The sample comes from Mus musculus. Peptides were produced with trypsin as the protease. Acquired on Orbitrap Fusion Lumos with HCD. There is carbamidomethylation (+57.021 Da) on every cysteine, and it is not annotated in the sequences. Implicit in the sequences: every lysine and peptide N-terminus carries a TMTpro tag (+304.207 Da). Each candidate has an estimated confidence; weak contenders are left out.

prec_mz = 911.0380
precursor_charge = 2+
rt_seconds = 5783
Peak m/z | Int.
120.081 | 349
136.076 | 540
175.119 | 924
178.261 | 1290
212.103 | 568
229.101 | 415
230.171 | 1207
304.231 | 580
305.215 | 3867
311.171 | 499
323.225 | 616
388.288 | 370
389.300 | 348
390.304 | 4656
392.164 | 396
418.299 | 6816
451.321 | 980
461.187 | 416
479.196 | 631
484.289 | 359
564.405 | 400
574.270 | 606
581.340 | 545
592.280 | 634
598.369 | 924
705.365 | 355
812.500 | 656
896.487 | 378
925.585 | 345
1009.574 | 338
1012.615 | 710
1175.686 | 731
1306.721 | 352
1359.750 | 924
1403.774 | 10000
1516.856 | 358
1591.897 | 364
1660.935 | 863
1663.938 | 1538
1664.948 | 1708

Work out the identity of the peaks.
136.076: imm Y, 175.119: y1, 212.103: int PN, 229.101: int PM, 305.215: cleaved tag, 311.171: int PNV, 390.304: a1, 392.164: int PMY, 418.299: b1, 479.196: int PMYS, 484.289: y4-NH3, 581.340: y5-NH3, 592.280: int PMYSI, 598.369: y5, 705.365: int PMYSII, 812.500: y7, 896.487: b5, 925.585: y8, 1009.574: b6, 1012.615: y9, 1175.686: y10, 1306.721: y11, 1403.774: y12, 1516.856: b11-NH3

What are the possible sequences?
IPMYSIITPNVLR
How sure: confident

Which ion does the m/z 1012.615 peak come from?
m/z 1012.615 corresponds to y9, i.e. the last 9 residues (SIITPNVLR), charge 1+.

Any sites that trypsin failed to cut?
No missed sites.